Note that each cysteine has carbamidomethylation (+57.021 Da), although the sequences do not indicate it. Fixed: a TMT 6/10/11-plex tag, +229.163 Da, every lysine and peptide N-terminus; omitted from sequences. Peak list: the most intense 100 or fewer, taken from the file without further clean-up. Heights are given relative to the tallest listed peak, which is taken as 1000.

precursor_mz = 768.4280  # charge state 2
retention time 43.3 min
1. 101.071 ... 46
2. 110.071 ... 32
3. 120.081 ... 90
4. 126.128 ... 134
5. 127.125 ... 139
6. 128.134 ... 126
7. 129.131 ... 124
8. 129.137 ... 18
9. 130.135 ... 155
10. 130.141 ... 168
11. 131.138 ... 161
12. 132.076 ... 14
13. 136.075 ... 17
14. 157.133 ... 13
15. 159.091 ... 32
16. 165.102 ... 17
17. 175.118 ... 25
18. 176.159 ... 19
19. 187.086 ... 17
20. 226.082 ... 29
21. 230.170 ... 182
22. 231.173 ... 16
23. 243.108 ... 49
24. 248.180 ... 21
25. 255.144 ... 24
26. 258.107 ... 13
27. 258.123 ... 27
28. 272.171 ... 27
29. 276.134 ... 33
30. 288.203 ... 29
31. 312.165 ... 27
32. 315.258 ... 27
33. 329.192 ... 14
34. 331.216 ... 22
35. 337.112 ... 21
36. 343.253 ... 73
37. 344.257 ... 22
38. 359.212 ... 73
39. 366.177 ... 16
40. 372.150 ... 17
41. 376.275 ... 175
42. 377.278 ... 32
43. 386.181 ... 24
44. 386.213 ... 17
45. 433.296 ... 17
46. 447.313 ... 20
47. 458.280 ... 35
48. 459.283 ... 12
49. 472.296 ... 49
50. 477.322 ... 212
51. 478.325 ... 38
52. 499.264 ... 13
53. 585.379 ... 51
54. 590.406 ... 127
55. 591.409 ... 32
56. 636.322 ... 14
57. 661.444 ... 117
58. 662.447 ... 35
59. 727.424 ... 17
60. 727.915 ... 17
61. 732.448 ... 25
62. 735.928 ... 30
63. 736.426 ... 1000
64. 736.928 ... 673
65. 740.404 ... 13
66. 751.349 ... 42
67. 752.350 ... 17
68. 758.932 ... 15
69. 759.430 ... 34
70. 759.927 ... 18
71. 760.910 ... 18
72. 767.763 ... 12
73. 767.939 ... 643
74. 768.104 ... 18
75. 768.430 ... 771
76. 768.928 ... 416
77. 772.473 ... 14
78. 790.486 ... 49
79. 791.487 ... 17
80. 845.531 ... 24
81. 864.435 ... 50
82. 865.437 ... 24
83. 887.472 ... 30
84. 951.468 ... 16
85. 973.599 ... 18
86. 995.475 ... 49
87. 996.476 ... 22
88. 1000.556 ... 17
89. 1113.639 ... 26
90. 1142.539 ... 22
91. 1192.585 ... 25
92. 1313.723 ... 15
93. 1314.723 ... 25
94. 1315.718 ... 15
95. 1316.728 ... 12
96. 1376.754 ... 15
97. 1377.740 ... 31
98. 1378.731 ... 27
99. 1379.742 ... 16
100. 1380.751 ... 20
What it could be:
* ELIFLQSM[Oxidation]GPR - fairly high
Modifications: oxidation on M8 | Theoretical neutral mass: 1534.8380 Da | Error: +2.2 ppm | Explained intensity: 47% | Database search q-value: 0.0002
Matched peaks: 101.07 = Q immonium, 120.08 = F immonium, 126.13 = reporter ion, 127.13 = reporter ion, 128.13 = reporter ion, 129.13 = reporter ion, 129.14 = reporter ion, 130.14 = reporter ion, 130.14 = reporter ion, 131.14 = reporter ion, 175.12 = y1, 230.17 = intact tag, 231.17 = intact tag isotope, 255.14 = y2-NH3, 272.17 = y2, 312.17 = y3-NH3, 329.19 = y3, 331.22 = a1, 359.21 = b1, 472.30 = b2, 499.26 = y5-CH4SO, 585.38 = b3, 732.45 = b4, 736.43 = parent-CH4SO++, 736.93 = parent-CH4SO++ isotope, 740.40 = y7-CH4SO, 845.53 = b5, 887.47 = y8-CH4SO, 951.47 = y8, 1000.56 = y9-CH4SO, 1113.64 = y10-CH4SO

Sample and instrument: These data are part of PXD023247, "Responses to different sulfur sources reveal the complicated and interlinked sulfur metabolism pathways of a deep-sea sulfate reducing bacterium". The sample comes from Oceanidesulfovibrio marinus. Conditions of this sample: run type: fraction series; strain: CS1; material: cells. For digestion, trypsin was used. Peptides were fragmented with HCD and the spectra were recorded on Q Exactive Plus.